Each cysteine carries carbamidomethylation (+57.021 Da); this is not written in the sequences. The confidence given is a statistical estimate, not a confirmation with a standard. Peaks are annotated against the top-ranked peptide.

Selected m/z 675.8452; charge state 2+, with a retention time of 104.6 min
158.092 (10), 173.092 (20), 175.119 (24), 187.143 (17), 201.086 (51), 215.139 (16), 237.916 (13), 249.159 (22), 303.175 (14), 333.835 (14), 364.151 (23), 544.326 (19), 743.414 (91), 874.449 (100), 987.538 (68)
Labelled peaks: [(874.449, "y7+"), (743.414, "y6+"), (987.538, "y8+"), (201.086, "b2+"), (175.119, "y1+"), (364.151, "b3+"), (173.092, "a2+"), (544.326, "y4+"), (303.175, "y2+"), (158.092, "y1-NH3+")]
Rank 1: AEYLMAQQLQR - secure, 99%
Monoisotopic mass: 1349.6762 Da | Error: -0.2 ppm | Explained intensity: 84% | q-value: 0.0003

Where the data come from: Field populations of the nitrogen-fixing cyanobacterium Trichodesmium were sampled over a diel cycle in the subtropical Atlantic to follow day-night oscillations of the proteome. Colonies were collected in biological triplicate at several time points, and the study asks how photosynthesis and nitrogen fixation can occur together during the day. Sample conditions: organism: Trichodesmium; material: colonies of mixed morphology; setting: open ocean surface, subtropical Atlantic; extract: SDS protein extract, tryptic digest. Protein cleavage by trypsin. Instrument for these spectra: Q Exactive HF.